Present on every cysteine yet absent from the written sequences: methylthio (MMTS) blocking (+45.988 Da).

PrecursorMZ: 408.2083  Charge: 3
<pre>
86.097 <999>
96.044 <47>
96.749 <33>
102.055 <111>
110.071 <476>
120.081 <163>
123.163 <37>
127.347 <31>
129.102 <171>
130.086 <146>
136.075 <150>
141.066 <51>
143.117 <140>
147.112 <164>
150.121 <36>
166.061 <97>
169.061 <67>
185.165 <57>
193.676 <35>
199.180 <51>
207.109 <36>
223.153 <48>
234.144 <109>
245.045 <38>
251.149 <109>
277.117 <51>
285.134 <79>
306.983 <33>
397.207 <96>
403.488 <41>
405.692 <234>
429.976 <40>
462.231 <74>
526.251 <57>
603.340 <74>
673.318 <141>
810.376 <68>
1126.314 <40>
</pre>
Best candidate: EGLIHFEYSK (prob. 0.99)
Chemical formula: C57H83N13O17
Monoisotopic mass: 1221.6030 Da
Precursor error: +0.1 ppm
Share of listed intensity explained: 79%
Backbone bonds with an ion: 7 of 9
Taxon: Diaphorina citri
Order not shown by the fragments: E1-L3
Matched peaks:
L/I immonium: 86.10
H immonium: 110.07
y6(2+): 405.69
y1-18: 129.10
y1: 147.11
F immonium: 120.08
Y immonium: 136.08
y1-17: 130.09
y5: 673.32
a1: 102.06
int. IH: 251.15
y2: 234.14
y3: 397.21
int. HF: 285.13
y7(2+): 462.23
y6: 810.38
b2-18: 169.06
y4: 526.25
int. FE: 277.12
int. IH-28: 223.15

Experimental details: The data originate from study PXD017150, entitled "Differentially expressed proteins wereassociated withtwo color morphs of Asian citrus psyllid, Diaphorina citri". The sample was prepared from Diaphorina citri. Digestion of the proteins employed trypsin. What were the spectra measured on? Q Exactive.